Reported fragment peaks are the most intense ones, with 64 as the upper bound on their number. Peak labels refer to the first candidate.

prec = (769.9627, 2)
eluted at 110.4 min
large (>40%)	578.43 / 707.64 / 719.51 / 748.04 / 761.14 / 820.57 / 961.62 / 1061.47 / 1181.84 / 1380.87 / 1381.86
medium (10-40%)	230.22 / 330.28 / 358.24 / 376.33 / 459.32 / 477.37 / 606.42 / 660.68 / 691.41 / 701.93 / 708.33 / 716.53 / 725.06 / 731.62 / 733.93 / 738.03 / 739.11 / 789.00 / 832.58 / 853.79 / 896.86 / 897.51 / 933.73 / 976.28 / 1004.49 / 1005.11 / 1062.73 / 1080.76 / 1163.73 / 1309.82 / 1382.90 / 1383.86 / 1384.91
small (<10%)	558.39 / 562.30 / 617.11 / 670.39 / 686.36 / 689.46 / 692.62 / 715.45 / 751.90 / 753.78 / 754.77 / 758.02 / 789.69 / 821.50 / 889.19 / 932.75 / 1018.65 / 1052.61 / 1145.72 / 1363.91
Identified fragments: y1+ +K[+229.1629] 376.33; y2+ +T 477.37; y4+ +Q[+0.9840]T 707.64; y5+ +L 820.57; y6+ +L 933.73; y7+ +F 1080.76; y8+ +T 1181.84; b1+ +[+229.1629]-Q 358.24; b2+ +T 459.32; b3+ +F 606.42; b4+ +L 719.51; b5+ +L 832.58; b6+ +Q[+0.9840] 961.62; b8+ +TT 1163.73; y4-H2O+ 689.46; b8-H2O+ 1145.72; a1+ 330.28; y3+ or a3+ 578.43; b7+ or y7-H2O+ 1062.73; precursor-H2O++ 761.14; y5+ isotope 821.50
Candidate: [+229.1629]-QTFLLQ[+0.9840]TTK[+229.1629] (secure, 99%)
Modifications: a TMT 6/10/11-plex tag on the N-terminus, deamidation on Q6 and a TMT 6/10/11-plex tag on K9
Molecular formula: C65[13C]8H121N13[15N]2O20
Theoretical neutral mass: 1537.9121 Da
Mass error: -0.8 ppm
Cleavages seen: 8 of 8
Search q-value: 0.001
Source protein: Metastasis-associated protein MTA2 (MTA2, O94776)
Location: 452-460
Neutral mass: 1537.911 Da

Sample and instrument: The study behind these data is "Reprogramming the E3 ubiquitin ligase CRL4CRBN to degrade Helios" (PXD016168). The specimen is from Homo sapiens. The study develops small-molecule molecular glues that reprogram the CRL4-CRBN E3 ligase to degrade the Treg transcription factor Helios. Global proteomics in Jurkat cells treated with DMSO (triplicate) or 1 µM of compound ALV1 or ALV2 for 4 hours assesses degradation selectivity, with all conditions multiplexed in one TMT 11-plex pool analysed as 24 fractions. Sample conditions: run type: fraction series; strain: Jurkat; material: cells; health: T-cell acute lymphoblastic leukemia cell line; time: 4 hours; tmt channels: vehicle (DMSO) x3, ALV1 1 µM, ALV2 1 µM; fraction: 17. The proteins had been digested by trypsin. For these measurements the instrument was Orbitrap Fusion Lumos and fragmentation was done by CID. Expect fragment mass errors of up to 0.5 m/z.